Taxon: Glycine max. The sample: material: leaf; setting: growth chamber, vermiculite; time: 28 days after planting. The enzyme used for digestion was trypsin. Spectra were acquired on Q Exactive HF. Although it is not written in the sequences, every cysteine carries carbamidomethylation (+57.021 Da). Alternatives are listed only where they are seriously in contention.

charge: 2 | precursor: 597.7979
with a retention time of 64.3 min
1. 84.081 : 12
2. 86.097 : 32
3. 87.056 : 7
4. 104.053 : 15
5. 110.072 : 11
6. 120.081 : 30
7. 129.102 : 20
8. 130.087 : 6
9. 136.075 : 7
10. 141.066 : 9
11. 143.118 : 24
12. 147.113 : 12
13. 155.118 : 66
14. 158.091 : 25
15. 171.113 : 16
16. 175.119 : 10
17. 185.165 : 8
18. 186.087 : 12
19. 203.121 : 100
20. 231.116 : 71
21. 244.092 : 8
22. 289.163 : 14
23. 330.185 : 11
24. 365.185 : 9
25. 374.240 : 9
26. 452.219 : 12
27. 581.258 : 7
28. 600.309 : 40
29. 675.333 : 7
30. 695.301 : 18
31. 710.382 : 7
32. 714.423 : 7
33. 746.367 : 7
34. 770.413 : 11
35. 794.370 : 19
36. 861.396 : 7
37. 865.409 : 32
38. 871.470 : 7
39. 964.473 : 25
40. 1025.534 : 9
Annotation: 147.113 is y1, 365.185 is y3, 452.219 is y4, 581.258 is y5, 695.301 is y6, 794.370 is y7, 865.409 is y8, 964.473 is y9, 231.116 is b2, 330.185 is b3, 129.102 is y1-H2O, 130.087 is y1-NH3, 203.121 is a2, 143.118 is internal-VA-CO, 171.113 is internal-VA, 244.092 is internal-NE, 84.081 is K-NH3 immonium, 87.056 is N immonium, 104.053 is M immonium
Proposed peptide: VMVAVNESSMK [0.99]
Mods: none
Molecular formula: C49H87N13O17S2
Error: +2.4 ppm
Bonds covered: 8 of 10
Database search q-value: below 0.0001
Precursor neutral mass: 1193.581 Da
Residues the ladder does not order: V1-M2, S9-M10